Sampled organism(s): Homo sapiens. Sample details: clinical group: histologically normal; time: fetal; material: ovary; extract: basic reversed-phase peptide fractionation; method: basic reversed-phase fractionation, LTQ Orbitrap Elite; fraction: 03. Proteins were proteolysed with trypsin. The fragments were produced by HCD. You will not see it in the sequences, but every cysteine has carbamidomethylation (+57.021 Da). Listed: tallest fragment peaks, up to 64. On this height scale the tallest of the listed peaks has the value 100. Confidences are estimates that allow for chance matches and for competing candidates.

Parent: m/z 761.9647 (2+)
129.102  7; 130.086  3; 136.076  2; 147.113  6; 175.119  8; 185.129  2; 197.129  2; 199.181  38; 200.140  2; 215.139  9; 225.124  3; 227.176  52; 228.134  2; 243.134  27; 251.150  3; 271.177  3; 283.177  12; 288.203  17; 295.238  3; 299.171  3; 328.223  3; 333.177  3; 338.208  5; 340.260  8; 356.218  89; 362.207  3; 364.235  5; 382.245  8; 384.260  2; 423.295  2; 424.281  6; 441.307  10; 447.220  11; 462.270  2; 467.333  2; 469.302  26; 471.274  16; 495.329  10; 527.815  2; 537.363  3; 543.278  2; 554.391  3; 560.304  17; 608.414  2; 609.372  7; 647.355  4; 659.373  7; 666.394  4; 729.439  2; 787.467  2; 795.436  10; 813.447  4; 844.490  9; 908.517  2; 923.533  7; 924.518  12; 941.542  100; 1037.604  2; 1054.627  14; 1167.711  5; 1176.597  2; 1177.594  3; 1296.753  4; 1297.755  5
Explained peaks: 129.102: y1-H2O | 130.086: y1-NH3 | 147.113: y1 | 199.181: a2 | 200.140: internal LN-CO | 215.139: internal LE-CO | 225.124: internal LE-H2O | 227.176: b2 | 228.134: internal LN | 243.134: internal LE | 283.177: internal PGK | 328.223: a3 | 333.177: y3 | 338.208: b3-H2O | 356.218: b3 | 382.245: internal PGKV | 441.307: a4 | 447.220: y4 | 462.270: y9-H2O^2 | 469.302: b4 | 471.274: y9^2 | 495.329: internal PGKVL | 527.815: y10^2 | 543.278: y5-NH3 | 560.304: y5 | 609.372: internal PGKVLN | 659.373: y6 | 787.467: y7 | 844.490: y8 | 923.533: y9-H2O | 924.518: y9-NH3 | 941.542: y9 | 1037.604: y10-NH3 | 1054.627: y10 | 1167.711: y11 | 1296.753: y12 | 1297.755: y12+i
Sequence: LLELLPGKVLNGEK (very high, 99%)
Protein: Cleavage and polyadenylation specificity factor subunit 7 (CPSF7, Q8N684); Taxon: Homo sapiens; Neutral mass: 1521.915 Da; Order not fixed by the main ion series: G12-E13